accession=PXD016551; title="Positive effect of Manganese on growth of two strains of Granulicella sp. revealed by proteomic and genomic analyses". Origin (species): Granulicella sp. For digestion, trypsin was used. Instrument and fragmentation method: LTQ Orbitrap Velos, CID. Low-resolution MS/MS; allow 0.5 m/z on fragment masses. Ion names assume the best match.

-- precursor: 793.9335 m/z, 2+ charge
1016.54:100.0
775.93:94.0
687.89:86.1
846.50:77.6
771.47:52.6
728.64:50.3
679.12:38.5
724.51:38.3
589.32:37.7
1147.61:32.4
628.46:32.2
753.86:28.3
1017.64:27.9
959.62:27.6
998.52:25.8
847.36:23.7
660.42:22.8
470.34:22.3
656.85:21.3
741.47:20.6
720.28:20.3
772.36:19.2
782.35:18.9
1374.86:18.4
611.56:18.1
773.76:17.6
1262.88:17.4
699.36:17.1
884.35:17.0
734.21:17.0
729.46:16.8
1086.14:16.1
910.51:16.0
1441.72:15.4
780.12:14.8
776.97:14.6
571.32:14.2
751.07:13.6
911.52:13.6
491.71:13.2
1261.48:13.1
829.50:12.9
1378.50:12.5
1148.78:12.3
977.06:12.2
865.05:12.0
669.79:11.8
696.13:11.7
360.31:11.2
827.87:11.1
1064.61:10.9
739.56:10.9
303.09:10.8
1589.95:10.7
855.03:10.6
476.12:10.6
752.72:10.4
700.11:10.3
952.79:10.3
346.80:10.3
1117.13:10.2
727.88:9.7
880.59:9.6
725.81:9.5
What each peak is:
  360.31 y3
  470.34 y4-H2O
  571.32 b5
  589.32 y5
  628.46 b6
  660.42 y6
  679.12 y13-H2O++
  687.89 y13++
  728.64 y14-H2O++
  741.47 b7
  846.50 y8
  847.36 y8 13C
  910.51 b9-NH3
  959.62 y9
  998.52 b10 or y10-H2O
  1016.54 y10
  1017.64 y10 13C
  1147.61 y11
  1148.78 y11 13C
  1374.86 y13
Matches:
1. IVINMGLGEATQNVK (99%)
PTMs: none | Elemental formula: C68H119N19O22S | Calculated mass: 1585.8498 Da | Mass error: +1.7 ppm | Explained intensity: 48% | Bond coverage: 8 of 14 | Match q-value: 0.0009 | Precursor neutral mass: 1585.852 Da | Residues whose order the peaks leave open: I1-V2, I3-N4, G8-E9, T11-Q12, N13-K15